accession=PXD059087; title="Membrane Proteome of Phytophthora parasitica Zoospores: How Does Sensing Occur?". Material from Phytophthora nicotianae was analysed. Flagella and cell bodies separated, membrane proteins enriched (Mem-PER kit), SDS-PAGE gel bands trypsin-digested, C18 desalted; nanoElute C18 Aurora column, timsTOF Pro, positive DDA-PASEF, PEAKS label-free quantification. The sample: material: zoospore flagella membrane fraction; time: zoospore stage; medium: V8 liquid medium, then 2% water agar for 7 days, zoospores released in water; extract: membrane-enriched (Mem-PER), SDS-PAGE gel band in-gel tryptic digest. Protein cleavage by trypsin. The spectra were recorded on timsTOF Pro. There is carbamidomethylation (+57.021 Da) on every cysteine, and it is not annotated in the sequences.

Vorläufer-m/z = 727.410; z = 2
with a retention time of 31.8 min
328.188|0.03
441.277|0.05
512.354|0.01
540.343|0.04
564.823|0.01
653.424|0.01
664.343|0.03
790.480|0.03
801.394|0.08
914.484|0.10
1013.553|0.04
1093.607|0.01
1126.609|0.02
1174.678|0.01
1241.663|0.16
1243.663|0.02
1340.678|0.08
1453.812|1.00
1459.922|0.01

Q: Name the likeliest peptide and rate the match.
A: {"LVDLVLHMATVDK": 0.99}

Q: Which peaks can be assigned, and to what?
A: {"328.188": "b3", "441.277": "b4", "540.343": "b5", "653.424": "b6", "664.343": "y6", "790.480": "b7", "801.394": "y7", "914.484": "y8", "1013.553": "y9", "1093.607": "b10", "1126.609": "y10", "1174.678": "b11-18", "1241.663": "y11", "1453.812": "precursor"}

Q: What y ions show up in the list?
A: y6, y7, y8, y9, y10 and y11.

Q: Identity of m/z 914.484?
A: m/z 914.484: y8, the last 8 residues (LHMATVDK), charge 1+.

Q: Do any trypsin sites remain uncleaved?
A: Zero.